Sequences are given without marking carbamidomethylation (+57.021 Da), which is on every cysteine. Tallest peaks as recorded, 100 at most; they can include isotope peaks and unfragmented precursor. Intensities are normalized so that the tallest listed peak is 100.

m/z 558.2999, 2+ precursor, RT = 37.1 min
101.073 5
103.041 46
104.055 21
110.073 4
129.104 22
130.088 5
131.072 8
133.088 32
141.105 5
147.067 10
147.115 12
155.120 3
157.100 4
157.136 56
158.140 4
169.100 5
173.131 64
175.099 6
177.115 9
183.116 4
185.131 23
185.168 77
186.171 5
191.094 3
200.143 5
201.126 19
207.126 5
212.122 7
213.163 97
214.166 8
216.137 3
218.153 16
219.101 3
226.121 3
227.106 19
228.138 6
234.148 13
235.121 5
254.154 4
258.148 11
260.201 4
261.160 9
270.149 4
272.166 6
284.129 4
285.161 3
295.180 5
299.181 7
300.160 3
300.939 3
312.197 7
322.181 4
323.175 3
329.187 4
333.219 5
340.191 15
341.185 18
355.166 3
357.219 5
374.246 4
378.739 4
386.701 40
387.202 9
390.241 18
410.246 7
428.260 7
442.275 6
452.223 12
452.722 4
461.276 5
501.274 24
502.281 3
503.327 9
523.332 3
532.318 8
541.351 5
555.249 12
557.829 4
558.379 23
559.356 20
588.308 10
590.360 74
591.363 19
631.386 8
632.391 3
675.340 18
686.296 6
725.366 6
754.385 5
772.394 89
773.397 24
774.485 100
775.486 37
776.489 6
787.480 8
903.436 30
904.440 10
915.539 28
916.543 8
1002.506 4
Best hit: IVMPSSPADAK
Reliability: confident, 99%
Monoisotopic mass: 1114.5692 Da
Species: Brochothrix thermosphacta
Neutral mass: 1114.585 Da
Peak annotations:
  104.055 imm. M
  129.104 y1-H2O
  130.088 y1-NH3
  147.115 y1
  185.168 a2
  186.171 a2 iso1
  200.143 y2-H2O
  201.126 y2-NH3
  213.163 b2
  214.166 b2 iso1
  218.153 y2
  284.129 PAD internal
  355.166 PADA internal
  386.701 y8(2+)
  387.202 y8(2+) iso1
  452.223 y9(2+)
  452.722 y9(2+) iso1
  501.274 y5
  502.281 y5 iso1
  555.249 PSSPAD internal
  588.308 y6
  675.340 y7
  754.385 y8-H2O
  772.394 y8
  773.397 y8 iso1
  903.436 y9
  904.440 y9 iso1
  1002.506 y10

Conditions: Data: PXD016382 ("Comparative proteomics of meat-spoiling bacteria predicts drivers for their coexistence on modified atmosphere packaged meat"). Conditions of this sample: material: bacterial cells; medium: meat simulation medium; time: exponential growth phase. Cleaved with trypsin. Instrument used: Q Exactive HF-X. Fragmentation used: HCD.